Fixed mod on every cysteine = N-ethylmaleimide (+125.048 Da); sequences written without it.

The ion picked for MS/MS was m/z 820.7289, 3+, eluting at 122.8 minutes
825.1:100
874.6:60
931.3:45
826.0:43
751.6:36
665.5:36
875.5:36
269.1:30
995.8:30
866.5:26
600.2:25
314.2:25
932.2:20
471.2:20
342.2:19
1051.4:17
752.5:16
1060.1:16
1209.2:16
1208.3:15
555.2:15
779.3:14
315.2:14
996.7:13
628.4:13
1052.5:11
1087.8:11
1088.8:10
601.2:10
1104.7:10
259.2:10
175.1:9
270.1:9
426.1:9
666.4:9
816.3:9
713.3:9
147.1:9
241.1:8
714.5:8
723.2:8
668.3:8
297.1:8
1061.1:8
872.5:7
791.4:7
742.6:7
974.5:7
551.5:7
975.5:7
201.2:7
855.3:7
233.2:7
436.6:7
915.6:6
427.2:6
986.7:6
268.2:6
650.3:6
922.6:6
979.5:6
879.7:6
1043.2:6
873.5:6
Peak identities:
y1	175.1
y5	628.4
y7	872.5
y9^2	551.5
y11^2	665.5
y12^2	723.2
y13^2	751.6
y14^2	825.1
y15^2	874.6
y16^2	931.3
y17^2	995.8
y18^2	1060.1
b2	342.2
b3	471.2
b4	600.2
b5	713.3
y17-H2O^2	986.7
a1	201.2
a2 or y2-NH3	314.2
b4 isotope	601.2
Rank 1: CLEELVFGDVENDEDALLRR
Assignment confidence: firm, 99%
Calculated mass: 2459.1639 Da
Precursor mass error: +0.4 ppm
Observed mass: 2459.165 Da

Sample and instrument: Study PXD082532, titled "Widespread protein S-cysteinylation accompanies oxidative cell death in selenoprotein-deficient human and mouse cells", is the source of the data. The study's record names Homo sapiens and Mus musculus. In situ TCA precipitation, lysis with NEM thiol blocking, acetone re-precipitation, in-gel trypsin digestion; C18 nanoLC 130-min gradient, Orbitrap Fusion Lumos with FAIMS (-40/-55/-70 V), DDA with HCD and ion-trap MS2. Sample details: extract: in-gel tryptic digest. Digestion protease: trypsin. Acquired on Orbitrap Fusion Lumos with HCD. The fragment scans are low resolution (about ±0.5 m/z).